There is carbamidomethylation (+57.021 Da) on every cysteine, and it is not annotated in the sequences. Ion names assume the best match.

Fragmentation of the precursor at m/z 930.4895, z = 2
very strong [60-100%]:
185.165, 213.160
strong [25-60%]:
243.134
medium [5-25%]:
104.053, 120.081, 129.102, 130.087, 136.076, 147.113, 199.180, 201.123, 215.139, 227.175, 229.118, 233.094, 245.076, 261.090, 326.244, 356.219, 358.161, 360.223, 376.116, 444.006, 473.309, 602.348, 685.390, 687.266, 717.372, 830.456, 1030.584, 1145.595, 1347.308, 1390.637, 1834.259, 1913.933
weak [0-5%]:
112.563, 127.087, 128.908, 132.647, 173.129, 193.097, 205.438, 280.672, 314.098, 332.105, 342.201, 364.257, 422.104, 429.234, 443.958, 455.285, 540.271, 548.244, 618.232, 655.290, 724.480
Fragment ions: 147.11 y1; 360.22 y3; 473.31 y4; 602.35 y5; 717.37 y6; 830.46 y7; 1030.58 y9; 1145.60 y10; 213.16 b2; 326.24 b3; 455.29 b4; 129.10 y1-H2O; 130.09 y1-NH3; 185.17 a2; 173.13 int. SI-CO; 199.18 int. LL-CO; 201.12 int. SI; 215.14 int. LE-CO; 227.18 int. LL; 229.12 int. ID; 233.09 int. EM-CO; 243.13 int. LE; 245.08 int. ED; 261.09 int. EM; 314.10 int. EDS-H2O; 332.11 int. EDS; 342.20 int. IID; 356.22 int. LLE; 358.16 int. IDE; 376.12 int. MED; 429.23 int. DSII; 104.05 imm. M
Plausible peptides:
  VLLEMEDSIIDELNVK, probability 99%
Modifications: none
Monoisotopic mass: 1858.9598 Da
Share of listed intensity explained: 82%
Bonds covered: 11 of 15
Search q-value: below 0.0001
From protein: Isoleucine--tRNA ligase (ileS, A0AAE6ITW3)
Order not fixed by the main ion series: V1-L2, M5-E6, S8-I9, N14-V15

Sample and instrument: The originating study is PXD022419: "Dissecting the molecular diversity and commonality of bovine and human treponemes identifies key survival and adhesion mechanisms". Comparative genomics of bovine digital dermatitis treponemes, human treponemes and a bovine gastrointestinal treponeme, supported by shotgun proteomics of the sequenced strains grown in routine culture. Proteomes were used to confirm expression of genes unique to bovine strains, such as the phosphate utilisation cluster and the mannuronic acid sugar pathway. Sample details: material: cell pellet. Cleaved with trypsin. Mass spectrometer: Q Exactive.